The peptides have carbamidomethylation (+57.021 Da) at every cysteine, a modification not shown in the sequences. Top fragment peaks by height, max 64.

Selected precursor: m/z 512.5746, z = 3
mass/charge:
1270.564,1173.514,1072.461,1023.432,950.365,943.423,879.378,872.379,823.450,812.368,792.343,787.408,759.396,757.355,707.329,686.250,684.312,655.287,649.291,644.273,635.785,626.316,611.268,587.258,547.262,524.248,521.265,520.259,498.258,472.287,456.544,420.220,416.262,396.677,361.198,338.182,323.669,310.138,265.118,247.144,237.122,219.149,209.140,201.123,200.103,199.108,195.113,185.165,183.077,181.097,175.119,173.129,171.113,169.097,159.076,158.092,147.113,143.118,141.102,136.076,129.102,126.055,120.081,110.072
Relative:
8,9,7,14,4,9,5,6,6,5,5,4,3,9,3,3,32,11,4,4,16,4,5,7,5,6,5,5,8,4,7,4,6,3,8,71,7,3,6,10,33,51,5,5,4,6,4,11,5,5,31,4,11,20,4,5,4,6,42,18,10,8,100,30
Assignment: APPPTEADMQHWR [confident, 99%]
Modifications: none
Molecular formula: C67H98N20O20S
Share of listed intensity explained: 35%
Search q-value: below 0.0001
Neutral mass: 1534.702 Da
Peaks accounted for:
| m/z | ion |
|---|---|
| 110.072 | immonium H |
| 141.102 | a2 |
| 158.092 | y1-NH3 |
| 169.097 | b2 |
| 175.119 | y1 |
| 361.198 | y2 |
| 456.544 | y11(3+) |
| 498.258 | y3 |
| 587.258 | y9(2+) |
| 611.268 | int(PPTEAD) |
| 626.316 | y4 |
| 635.785 | y10(2+) |
| 684.312 | y11(2+) |
| 757.355 | y5 |
| 872.379 | y6 |
| 943.423 | y7 |
| 1072.461 | y8 |
| 1173.514 | y9 |
| 1270.564 | y10 |

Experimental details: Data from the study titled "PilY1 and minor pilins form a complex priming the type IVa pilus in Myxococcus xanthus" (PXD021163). Organism(s): Myxococcus xanthus DK 1622. Experimental condition: strain: DK1622 derivative. Enzyme: trypsin. The mass spectrometer used for acquisition was Q Exactive.